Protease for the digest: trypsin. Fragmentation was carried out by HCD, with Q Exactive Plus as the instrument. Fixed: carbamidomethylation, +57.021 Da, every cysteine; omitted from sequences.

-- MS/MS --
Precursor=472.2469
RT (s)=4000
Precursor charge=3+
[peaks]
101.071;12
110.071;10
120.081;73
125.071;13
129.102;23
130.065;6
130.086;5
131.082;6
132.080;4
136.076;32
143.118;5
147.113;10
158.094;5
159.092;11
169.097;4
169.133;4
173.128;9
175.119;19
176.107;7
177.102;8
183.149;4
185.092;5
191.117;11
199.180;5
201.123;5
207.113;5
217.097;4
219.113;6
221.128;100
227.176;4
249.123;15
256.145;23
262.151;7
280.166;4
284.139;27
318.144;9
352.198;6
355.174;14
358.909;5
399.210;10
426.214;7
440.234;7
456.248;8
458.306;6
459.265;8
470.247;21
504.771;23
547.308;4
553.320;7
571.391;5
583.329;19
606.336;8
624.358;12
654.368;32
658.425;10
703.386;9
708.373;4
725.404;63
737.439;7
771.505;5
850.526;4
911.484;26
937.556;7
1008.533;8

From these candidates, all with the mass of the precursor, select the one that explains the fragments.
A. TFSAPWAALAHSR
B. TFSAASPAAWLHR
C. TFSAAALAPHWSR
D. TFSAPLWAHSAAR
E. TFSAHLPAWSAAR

A, peptide TFSAPWAALAHSR.

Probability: 99%
Ions assigned:
110.07	immonium H
120.08	immonium F
158.09	y1-17
159.09	immonium W
169.10	int AP
175.12	y1
221.13	a2
249.12	b2
256.15	int PW-28
262.15	y2
284.14	int PW
318.14	b3-18
355.17	int APW
399.21	y3
426.21	int APWA
456.25	y8^2+
470.25	y4
504.77	y9^2+
583.33	y5
654.37	y6
708.37	y7-17
725.40	y7
911.48	y8
1008.53	y9
Likely co-fragmented peptide: FAYPSLLAIHQR [z=3] - b2 219.11, y3 440.23, y4 553.32, y5 624.36, y6 737.44, y7 850.53, y8 937.56